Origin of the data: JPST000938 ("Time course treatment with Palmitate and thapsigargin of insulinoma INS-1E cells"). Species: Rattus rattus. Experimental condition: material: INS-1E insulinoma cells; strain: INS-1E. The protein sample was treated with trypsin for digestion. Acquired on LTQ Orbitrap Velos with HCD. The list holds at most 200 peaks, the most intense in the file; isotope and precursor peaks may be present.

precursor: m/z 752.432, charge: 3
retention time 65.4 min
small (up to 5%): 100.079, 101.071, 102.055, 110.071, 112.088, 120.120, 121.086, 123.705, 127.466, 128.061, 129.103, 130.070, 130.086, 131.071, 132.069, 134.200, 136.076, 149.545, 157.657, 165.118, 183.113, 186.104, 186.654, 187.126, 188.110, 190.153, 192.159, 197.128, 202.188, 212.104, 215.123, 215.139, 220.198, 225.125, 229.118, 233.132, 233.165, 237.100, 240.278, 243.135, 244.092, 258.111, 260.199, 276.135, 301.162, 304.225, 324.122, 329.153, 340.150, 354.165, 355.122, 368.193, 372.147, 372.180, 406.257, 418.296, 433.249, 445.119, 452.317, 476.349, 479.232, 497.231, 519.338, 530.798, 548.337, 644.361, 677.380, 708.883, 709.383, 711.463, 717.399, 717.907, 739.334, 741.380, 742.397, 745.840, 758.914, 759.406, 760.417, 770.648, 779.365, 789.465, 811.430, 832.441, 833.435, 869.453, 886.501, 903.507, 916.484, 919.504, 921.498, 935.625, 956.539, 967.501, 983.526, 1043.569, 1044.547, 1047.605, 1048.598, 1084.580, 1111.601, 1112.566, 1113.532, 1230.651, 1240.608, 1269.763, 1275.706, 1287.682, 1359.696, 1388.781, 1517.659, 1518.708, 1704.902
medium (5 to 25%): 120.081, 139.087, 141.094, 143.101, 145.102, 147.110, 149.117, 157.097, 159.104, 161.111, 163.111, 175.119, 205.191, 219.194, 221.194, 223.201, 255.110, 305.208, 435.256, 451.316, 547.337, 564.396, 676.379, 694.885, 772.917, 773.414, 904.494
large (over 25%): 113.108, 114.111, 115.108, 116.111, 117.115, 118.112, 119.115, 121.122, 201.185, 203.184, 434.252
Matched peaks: 121.122 = tag reporter, 118.112 = tag reporter, 114.111 = tag reporter, 116.111 = tag reporter, 115.108 = tag reporter, 119.115 = tag reporter, 117.115 = tag reporter, 113.108 = tag reporter, 434.252 = b1, 451.316 = y1, 676.379 = b3, 772.917 = b10^2, 547.337 = b2, 435.256 = b1+i, 904.494 = b5, 773.414 = b10^2+i, 305.208 = tag ion, 564.396 = y2, 1043.569 = b6-17, 789.465 = b4, 708.883 = b9^2, 406.257 = a1, 120.120 = tag reporter, 644.361 = b8^2, 102.055 = immonium E, 101.071 = immonium Q, 709.383 = b9^2+i, 677.380 = b3+i, 711.463 = y3, 519.338 = a2, 452.317 = y1+i, 530.798 = b6^2, 372.147 = int NEQ, 548.337 = b2+i, 112.088 = immonium R-17
Proposed peptides:
* (itraq8)-EIEIDRLNEQFIK(itraq8)	0.99
Mods: an iTRAQ 8-plex tag on the N-terminus and an iTRAQ 8-plex tag on K13
Matched intensity: 63%
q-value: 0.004
Precursor neutral mass: 2254.274 Da
Order taken from the database: L7-N8